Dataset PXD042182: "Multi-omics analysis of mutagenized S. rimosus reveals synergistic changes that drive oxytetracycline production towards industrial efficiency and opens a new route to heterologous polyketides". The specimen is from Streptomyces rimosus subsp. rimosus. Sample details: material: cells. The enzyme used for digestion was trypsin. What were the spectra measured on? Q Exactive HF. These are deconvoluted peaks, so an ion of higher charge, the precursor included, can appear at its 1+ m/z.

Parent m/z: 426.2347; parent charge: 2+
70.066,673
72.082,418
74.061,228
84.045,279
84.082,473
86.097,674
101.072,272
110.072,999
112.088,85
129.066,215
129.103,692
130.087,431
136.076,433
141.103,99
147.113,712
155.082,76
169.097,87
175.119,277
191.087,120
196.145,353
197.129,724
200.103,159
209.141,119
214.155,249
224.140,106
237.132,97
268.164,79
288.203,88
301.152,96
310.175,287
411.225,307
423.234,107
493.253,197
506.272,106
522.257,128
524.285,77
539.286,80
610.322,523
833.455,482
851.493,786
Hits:
- QIAQTYK (99%)
Modified residues: none; Elemental formula: C38H62N10O12; Calculated mass: 850.4549 Da; Precursor mass error: -0.0 ppm; Share of listed intensity explained: 50%; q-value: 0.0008; Protein: DUF4191 domain-containing protein (SRIMR7_30015, A0ABY3Z7V4); Protein positions: 21-27; Organism: Streptomyces rimosus; Residues the ladder does not order: Q1-I2
Peak assignments: 74.061 [immonium T] | 84.045 [immonium Q-NH3] | 84.082 [immonium K-NH3] | 86.097 [immonium L/I] | 101.072 [a1] | 129.103 [y1-H2O] | 130.087 [y1-NH3] | 136.076 [immonium Y] | 147.113 [y1] | 214.155 [a2] | 224.140 [b2-H2O] | 301.152 [int(AQT)] | 310.175 [y2] | 411.225 [y3] | 423.234 [b4-H2O] | 522.257 [y4-NH3] | 524.285 [b5-H2O] | 539.286 [y4] | 610.322 [y5]